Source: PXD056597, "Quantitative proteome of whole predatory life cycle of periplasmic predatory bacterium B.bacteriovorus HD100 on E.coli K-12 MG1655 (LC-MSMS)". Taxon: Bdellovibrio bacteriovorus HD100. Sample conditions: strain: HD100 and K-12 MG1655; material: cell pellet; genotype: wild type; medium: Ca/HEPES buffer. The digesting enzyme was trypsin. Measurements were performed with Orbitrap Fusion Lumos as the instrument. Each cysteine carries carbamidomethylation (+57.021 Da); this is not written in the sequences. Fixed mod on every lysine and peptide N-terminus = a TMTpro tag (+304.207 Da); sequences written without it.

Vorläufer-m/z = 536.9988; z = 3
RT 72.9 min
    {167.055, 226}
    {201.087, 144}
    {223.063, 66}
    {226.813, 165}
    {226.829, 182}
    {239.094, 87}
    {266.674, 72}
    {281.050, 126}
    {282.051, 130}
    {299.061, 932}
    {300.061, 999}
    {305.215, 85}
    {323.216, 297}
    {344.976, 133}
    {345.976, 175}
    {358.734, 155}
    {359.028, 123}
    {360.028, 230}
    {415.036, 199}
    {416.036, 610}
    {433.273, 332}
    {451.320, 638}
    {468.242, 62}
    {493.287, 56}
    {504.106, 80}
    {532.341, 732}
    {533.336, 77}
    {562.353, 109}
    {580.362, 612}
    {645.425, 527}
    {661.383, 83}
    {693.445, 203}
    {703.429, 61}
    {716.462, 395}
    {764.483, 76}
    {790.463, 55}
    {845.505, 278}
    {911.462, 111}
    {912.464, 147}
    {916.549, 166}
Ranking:
* QVLAEALEK (99%)
Calculated mass: 1607.9744 Da
Error: +0.1 ppm
Explained intensity: 43%
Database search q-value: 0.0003
From protein: Maltose/maltodextrin transport permease homologue (malF, Q6MNM0)
Residues: 35-43
Taxon: Bdellovibrio bacteriovorus
Precursor neutral mass: 1607.975 Da
Ion assignments: [(201.09, "int AE"), (305.22, "intact tag"), (433.27, "b1"), (451.32, "y1"), (532.34, "b2"), (562.35, "y2-H2O"), (580.36, "y2"), (645.43, "b3"), (693.45, "y3"), (716.46, "b4"), (764.48, "y4"), (845.51, "b5"), (916.55, "b6")]